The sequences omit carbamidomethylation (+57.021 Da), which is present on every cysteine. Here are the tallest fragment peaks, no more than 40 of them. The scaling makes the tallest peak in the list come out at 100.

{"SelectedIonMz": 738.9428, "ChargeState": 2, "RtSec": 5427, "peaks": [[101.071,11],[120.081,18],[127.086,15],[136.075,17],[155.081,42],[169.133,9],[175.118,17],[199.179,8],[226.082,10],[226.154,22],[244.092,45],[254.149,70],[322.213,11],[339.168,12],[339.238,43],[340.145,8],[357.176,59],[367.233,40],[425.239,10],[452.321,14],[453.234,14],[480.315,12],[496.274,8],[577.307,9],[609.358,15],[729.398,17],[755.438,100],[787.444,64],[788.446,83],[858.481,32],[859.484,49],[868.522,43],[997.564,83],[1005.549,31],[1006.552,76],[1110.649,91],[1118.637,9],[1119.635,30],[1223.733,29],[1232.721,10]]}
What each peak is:
- y1, 175.118
- y6, 755.438
- y7, 868.522
- y8, 997.564
- y9, 1110.649
- y10, 1223.733
- b2, 155.081
- b3, 254.149
- b4, 367.233
- b5, 480.315
- b6, 609.358
- a2, 127.086
- a3, 226.154
- a4, 339.238
- a5, 452.321
- imm(Q), 101.071
Shortlist:
#1 GPVIIELPLEQIR	secure, 99%
Elemental formula: C68H117N17O19; Calculated mass: 1475.8712 Da; Error: -0.1 ppm; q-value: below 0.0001
Likely interfering peptide: QDLLFAPLGPTFR (2+), giving b2 244.092, b3 357.176, y5 577.307, y7 787.444, y8 858.481, y9 1005.549, y10 1118.637

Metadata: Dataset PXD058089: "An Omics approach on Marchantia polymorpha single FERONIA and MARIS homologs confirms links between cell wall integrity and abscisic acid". Sample organism: Marchantia polymorpha. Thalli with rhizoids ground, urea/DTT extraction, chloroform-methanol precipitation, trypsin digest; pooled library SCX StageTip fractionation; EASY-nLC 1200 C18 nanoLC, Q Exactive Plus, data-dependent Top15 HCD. Sample conditions: run type: fraction series; material: thallus with rhizoids; pooled conditions: Tak-1, Tak-2, Mpfer-1, Mpmri-1; extract: strong cation exchange fractionation; fraction: SCX fraction 8. Enzyme used for proteolysis: trypsin. Mass spectrometer: Q Exactive Plus. Fragmentation method: HCD.